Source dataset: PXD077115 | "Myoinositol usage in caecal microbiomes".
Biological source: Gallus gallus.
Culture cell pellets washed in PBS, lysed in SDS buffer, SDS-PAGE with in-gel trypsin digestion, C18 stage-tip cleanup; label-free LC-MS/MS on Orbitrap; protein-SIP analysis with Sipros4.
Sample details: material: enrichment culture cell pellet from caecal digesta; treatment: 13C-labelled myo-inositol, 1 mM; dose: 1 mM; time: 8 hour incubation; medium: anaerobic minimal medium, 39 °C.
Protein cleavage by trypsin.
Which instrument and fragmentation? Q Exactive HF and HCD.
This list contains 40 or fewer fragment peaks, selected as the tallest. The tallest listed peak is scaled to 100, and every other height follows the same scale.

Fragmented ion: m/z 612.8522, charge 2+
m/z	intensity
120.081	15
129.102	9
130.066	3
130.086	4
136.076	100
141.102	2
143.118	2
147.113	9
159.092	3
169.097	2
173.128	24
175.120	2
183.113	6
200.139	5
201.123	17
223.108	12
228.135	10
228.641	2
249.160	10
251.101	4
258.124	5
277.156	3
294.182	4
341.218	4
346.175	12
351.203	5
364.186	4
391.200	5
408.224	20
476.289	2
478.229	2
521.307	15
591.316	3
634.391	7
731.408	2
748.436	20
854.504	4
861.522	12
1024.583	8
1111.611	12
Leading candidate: ISYLNILGGFK
Probability: 0.99
Molecular formula: C59H93N13O15 | Theoretical neutral mass: 1223.6914 Da | Mass error: -1.3 ppm | Matched intensity: 90% | Bond coverage: 10 of 10 | Source protein: Galectin (LGALS2, A0A8V0YUQ3) | Residues: 178-188 | Observed mass: 1223.690 Da | Order not shown by the fragments: none
Peak annotations: 136.076 -> Imm-Y, 173.128 -> a2, 408.224 -> y4, 748.436 -> y7, 201.123 -> b2, 521.307 -> y5, 120.081 -> Imm-F, 1111.611 -> y10, 346.175 -> b3-H2O, 861.522 -> y8, 223.108 -> internal-SY-CO, 228.135 -> internal-LN, 129.102 -> y1-H2O, 147.113 -> y1, 1024.583 -> y9, 634.391 -> y6, 183.113 -> b2-H2O, 391.200 -> y4-NH3, 351.203 -> y3, 200.139 -> internal-LN-CO, 251.101 -> internal-SY, 294.182 -> y2, 130.086 -> y1-NH3, 341.218 -> internal-LNI, 364.186 -> b3, 277.156 -> y2-NH3, 591.316 -> b5, 731.408 -> y7-NH3, 478.229 -> internal-SYLN